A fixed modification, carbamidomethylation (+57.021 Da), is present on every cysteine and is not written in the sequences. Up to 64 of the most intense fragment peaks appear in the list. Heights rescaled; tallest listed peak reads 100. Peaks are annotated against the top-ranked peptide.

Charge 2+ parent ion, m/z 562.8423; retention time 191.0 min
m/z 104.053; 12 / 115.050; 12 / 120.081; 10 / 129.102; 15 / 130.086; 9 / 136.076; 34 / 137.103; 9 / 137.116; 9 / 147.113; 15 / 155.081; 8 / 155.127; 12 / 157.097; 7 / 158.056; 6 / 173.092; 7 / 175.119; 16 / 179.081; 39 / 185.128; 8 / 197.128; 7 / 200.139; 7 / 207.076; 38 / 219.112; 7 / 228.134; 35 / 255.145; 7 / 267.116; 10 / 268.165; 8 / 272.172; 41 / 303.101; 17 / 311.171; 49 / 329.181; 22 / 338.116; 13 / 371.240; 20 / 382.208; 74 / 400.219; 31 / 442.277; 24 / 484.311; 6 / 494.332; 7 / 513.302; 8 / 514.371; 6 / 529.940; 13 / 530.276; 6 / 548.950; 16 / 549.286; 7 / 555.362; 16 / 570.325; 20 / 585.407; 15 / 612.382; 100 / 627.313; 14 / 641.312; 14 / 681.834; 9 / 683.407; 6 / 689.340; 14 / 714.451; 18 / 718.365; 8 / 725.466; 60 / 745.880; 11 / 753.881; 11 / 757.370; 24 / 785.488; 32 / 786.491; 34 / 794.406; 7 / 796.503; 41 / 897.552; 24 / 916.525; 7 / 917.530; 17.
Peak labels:
- y1 +R, 175.12
- y2 +P, 272.17
- y3 +V, 371.24
- y4 +A, 442.28
- y5 +L, 555.36
- y6 +G, 612.38
- y7 +L, 725.47
- y8 +A, 796.50
- y9 +T, 897.55
- b1 +[Carbamyl]-A, 115.05
- b2 +L, 228.13
- b3 +T, 329.18
- b4 +A, 400.22
- b5 +L, 513.30
- b6 +G, 570.33
- b7 +L, 683.41
- y2-NH3, 255.15
- b3-H2O, 311.17
- b4-H2O, 382.21
- a2, 200.14
- TA-H2O internal, 155.08
- TA internal, 173.09
- AL internal, 185.13
- VP internal, 197.13
- AVP internal, 268.17
Possible identities:
#1 [Carbamyl]-ALTALGLAVPR (confident)
Monoisotopic mass: 1123.6713 Da | Mass error: -1.2 ppm | Bond coverage: 10 of 10 | From protein: ATPase family gene 2 protein homolog B (AFG2B, Q9BVQ7) | Location: 225-235 | Organism: Homo sapiens | Residues the ladder does not order: none

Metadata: The sample is from Homo sapiens. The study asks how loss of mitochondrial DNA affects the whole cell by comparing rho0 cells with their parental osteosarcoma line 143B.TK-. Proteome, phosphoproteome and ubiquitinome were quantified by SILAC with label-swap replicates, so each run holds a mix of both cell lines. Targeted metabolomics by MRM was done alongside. SILAC-labelled rho0 and 143B.TK- cells mixed; proteome analysed unfractionated or pH-fractionated; peptides fractionated and TiO2-enriched for phosphopeptides; ubiquitin remnant enrichment; shotgun LC-MS/MS on Q Exactive. Experimental condition: material: cells; strain: 143B.TK- and its rho0 derivative (mixed); method: SILAC labelling, Q Exactive; silac mix: rho0 cells versus parental 143B.TK- cells. The proteins were cleaved with trypsin. Fragmentation technique: HCD.